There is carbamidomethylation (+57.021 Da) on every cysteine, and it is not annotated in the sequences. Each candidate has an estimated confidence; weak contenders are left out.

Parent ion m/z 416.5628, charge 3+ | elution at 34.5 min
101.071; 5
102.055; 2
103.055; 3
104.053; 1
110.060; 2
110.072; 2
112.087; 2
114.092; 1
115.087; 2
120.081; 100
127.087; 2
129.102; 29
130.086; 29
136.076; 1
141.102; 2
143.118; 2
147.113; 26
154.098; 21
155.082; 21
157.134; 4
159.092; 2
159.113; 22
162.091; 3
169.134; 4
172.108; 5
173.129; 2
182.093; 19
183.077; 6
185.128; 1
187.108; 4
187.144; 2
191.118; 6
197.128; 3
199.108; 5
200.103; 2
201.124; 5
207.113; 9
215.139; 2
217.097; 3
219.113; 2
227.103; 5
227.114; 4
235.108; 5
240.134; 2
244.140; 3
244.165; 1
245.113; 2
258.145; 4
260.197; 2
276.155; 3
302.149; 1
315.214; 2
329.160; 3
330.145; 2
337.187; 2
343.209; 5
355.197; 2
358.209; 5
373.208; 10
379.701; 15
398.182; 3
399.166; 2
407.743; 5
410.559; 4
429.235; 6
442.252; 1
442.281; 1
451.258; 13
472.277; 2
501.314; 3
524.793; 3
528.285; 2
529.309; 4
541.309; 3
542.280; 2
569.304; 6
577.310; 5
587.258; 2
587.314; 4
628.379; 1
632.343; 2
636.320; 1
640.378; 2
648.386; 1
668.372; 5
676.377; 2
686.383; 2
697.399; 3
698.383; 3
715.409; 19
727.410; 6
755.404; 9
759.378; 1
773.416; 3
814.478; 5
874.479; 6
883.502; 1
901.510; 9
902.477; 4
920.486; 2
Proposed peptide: QAFSVSRVPEK
Assignment confidence: high, 99%
Molecular formula: C55H90N16O17
Calculated monoisotopic mass: 1246.6670 Da
Precursor error: -0.3 ppm
Bonds covered: 9 of 10
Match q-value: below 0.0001
Organism: Mus musculus
Peak identities:
120.081  immonium F
130.086  y1-17
129.102  y1-18
147.113  y1
182.093  b2-18
715.409  y6
379.701  b7-18^2+
451.258  y8^2+
373.208  y3
901.510  y8
207.113  internal-FS-28
183.077  b2-17
191.118  internal-AF-28
429.235  b8-18^2+
227.103  internal-PE
814.478  y7
172.108  a2
343.209  internal-VSR
358.209  y6^2+
101.071  a1
199.108  internal-PE-28
407.743  y7^2+
235.108  internal-FS
169.134  internal-VP-28
187.108  y3^2+
410.559  prec-18^3+
258.145  y2-18
697.399  y6-18
244.140  internal-SR
329.160  b3-18
217.097  internal-FS-18
276.155  y2
698.383  y6-17
524.793  y9^2+
197.128  internal-VP
542.280  b10-18^2+
355.197  y3-18
200.103  b2
219.113  internal-AF
112.087  immonium R-17
330.145  b3-17
102.055  immonium E
472.277  y4
442.252  y8-18^2+
628.379  y5
759.378  b7-17
883.502  y8-18
442.281  internal-VSRV

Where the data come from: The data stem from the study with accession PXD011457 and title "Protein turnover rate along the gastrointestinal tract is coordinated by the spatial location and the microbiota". The sample is from Mus musculus. Experimental condition: fraction: SAX fraction pH 11. The proteins underwent trypsin digestion. The peptide ions were fragmented by HCD.